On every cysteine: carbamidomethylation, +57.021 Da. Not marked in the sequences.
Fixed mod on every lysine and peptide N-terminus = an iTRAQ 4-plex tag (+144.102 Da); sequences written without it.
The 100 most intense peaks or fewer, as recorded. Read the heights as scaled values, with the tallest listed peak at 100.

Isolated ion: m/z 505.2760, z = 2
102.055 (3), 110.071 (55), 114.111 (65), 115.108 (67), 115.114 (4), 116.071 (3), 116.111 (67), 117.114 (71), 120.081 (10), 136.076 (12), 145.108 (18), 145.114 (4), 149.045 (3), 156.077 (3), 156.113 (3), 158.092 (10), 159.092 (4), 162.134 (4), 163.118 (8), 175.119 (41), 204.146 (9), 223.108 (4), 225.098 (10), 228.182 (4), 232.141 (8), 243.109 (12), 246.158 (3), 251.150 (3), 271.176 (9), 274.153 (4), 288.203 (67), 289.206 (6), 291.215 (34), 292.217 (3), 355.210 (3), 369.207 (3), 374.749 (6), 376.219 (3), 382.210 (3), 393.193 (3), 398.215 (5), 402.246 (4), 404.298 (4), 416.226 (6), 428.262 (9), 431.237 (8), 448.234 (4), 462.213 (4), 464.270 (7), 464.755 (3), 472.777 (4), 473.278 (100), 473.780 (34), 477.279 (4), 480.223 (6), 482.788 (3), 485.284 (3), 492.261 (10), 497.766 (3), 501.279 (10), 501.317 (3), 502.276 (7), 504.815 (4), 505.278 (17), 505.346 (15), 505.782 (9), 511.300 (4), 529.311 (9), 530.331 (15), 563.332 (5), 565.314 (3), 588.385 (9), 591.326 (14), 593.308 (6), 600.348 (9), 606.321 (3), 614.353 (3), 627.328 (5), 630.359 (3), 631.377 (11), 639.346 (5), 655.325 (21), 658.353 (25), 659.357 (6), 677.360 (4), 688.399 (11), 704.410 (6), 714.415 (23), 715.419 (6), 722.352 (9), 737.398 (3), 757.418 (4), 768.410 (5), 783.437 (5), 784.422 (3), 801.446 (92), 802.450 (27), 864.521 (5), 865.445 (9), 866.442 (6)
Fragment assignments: 102.055 = imm E | 114.111 = reporter ion | 115.108 = reporter ion | 115.114 = reporter ion | 116.111 = reporter ion | 117.114 = reporter ion | 145.108 = whole tag | 158.092 = y1-NH3 | 175.119 = y1 | 204.146 = a1 | 232.141 = b1 | 271.176 = y2-NH3 | 288.203 = y2 | 289.206 = y2 isotope | 416.226 = b3-CH4SO | 462.213 = b3-H2O | 473.278 = precursor-CH4SO++ | 473.780 = precursor-CH4SO++ isotope | 480.223 = b3 | 505.278 = precursor++ | 505.782 = precursor++ isotope | 529.311 = b4-CH4SO | 530.331 = y4 | 565.314 = a4 | 593.308 = b4 | 614.353 = y5-NH3 | 631.377 = y5 | 658.353 = b5-CH4SO | 659.357 = b5-CH4SO isotope | 714.415 = y6-CH4SO | 715.419 = y6-CH4SO isotope | 722.352 = b5
Best candidate: SM(+15.99)TLEIR
Probability correct: 99%
Modified residues: oxidation on M2
Theoretical neutral mass: 1008.5396 Da
Error: -2.1 ppm
Cleavages seen: 6 of 6
Precursor neutral mass: 1008.537 Da
Order not shown by the fragments: none

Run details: Species sampled: Mus musculus. The sample: material: sperm; itraq mix: Cmtm4 knockout and wild type. Proteins were digested with trypsin. Mass spectrometer: Q Exactive.